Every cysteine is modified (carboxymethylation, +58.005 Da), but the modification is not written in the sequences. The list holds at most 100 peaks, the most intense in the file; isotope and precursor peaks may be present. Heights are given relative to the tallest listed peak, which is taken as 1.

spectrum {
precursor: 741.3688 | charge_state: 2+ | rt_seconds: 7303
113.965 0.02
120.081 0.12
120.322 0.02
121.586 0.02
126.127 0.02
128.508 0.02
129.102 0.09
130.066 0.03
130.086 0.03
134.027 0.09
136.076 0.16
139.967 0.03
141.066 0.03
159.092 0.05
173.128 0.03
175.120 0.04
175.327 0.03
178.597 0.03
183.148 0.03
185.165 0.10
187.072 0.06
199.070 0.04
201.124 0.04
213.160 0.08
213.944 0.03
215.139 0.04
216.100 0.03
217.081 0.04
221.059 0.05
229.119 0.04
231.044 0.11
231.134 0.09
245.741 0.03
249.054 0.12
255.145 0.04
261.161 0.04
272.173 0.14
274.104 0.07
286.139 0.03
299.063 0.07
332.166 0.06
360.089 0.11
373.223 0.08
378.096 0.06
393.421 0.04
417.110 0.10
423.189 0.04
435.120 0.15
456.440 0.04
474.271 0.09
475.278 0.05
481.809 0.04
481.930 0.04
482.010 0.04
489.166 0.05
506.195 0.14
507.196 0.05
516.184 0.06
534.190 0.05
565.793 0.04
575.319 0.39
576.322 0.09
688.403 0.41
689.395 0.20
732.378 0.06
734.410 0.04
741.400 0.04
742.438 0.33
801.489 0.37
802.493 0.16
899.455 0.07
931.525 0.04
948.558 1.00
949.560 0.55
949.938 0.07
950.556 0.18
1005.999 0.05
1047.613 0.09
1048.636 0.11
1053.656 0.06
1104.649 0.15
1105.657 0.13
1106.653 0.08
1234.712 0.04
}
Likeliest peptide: CSEGVFLLTTTPR 99%
PTMs: only the fixed ones
Molecular formula: C64H104N16O22S
Monoisotopic mass: 1480.7232 Da
Precursor mass error: -0.1 ppm
Neutral mass: 1480.723 Da
Order taken from the database: C1-S2
Explained peaks: [(175.120, "y(1)"), (272.173, "y(2)"), (373.223, "y(3)"), (474.271, "y(4)"), (575.319, "y(5)"), (688.403, "y(6)"), (801.489, "y(7)"), (948.558, "y(8)"), (1104.649, "y(10)"), (249.054, "b(2)"), (378.096, "b(3)"), (435.120, "b(4)"), (534.190, "b(5)"), (255.145, "y(2)-NH3"), (931.525, "y(8)-NH3"), (231.044, "b(2)-H2O"), (360.089, "b(3)-H2O"), (417.110, "b(4)-H2O"), (516.184, "b(5)-H2O"), (134.027, "a(1)"), (221.059, "a(2)"), (506.195, "a(5)"), (187.072, "int. EG"), (215.139, "int. LT"), (261.161, "int. FL"), (274.104, "int. SEG"), (286.139, "int. EGV"), (120.081, "imm F"), (475.278, "y(4) iso1"), (507.196, "a(5) iso1"), (576.322, "y(5) iso1"), (802.493, "y(7) iso1"), (949.560, "y(8) iso1"), (950.556, "y(8) iso2"), (1105.657, "y(10) iso1"), (1106.653, "y(10) iso2")]

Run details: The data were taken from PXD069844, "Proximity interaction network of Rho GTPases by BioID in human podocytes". Sample: Homo sapiens. Conditions of this sample: material: immortalized podocytes, streptavidin pulldown; treatment: BioID bait Rac1; genotype: wild type. Protein cleavage by trypsin. MS instrument: Orbitrap Fusion.